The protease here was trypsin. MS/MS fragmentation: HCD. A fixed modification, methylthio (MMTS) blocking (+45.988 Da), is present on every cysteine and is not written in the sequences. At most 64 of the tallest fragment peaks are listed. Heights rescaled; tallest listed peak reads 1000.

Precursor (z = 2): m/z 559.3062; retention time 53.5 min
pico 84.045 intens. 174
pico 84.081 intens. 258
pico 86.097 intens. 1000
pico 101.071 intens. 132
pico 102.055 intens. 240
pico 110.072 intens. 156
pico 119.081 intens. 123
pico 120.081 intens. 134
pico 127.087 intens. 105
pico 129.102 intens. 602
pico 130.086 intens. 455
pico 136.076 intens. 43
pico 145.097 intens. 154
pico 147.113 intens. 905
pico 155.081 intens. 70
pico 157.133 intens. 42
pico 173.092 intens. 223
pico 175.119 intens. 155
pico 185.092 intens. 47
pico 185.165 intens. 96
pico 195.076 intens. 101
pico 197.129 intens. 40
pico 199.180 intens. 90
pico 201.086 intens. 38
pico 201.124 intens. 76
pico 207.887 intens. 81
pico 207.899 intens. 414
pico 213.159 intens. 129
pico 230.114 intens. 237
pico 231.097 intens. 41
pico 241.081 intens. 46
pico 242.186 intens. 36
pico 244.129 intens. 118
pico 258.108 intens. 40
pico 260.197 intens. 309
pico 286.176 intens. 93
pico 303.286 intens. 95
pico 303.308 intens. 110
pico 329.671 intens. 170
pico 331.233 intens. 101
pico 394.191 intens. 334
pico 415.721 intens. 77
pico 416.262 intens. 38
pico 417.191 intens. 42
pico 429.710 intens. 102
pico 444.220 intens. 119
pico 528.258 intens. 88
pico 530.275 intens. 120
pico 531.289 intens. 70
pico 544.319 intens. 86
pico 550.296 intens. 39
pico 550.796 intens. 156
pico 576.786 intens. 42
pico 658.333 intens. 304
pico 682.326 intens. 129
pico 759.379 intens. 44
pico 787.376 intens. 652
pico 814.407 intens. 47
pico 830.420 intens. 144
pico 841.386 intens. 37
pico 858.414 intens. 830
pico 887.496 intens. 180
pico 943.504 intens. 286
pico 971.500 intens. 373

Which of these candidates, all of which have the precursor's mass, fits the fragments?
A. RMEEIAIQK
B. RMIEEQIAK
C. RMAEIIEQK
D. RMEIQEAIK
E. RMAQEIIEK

Option D.

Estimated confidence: firm
Ions assigned: 84.045: imm. E-H2O; 84.081: imm. K-NH3; 86.097: imm. L/I; 101.071: imm. Q; 102.055: imm. E; 129.102: y1-H2O; 130.086: y1-NH3; 147.113: y1; 173.092: internal EA-CO; 201.086: internal EA; 230.114: internal QE-CO; 242.186: y2-H2O; 258.108: internal QE; 260.197: y2; 329.671: b5 2+; 331.233: y3; 394.191: b6 2+; 417.191: b3; 429.710: b7 2+; 530.275: b4; 550.296: p-H2O 2+; 550.796: p-NH3 2+; 658.333: b5; 759.379: a6; 787.376: b6; 830.420: a7; 841.386: b7-NH3; 858.414: b7; 943.504: a8; 971.500: b8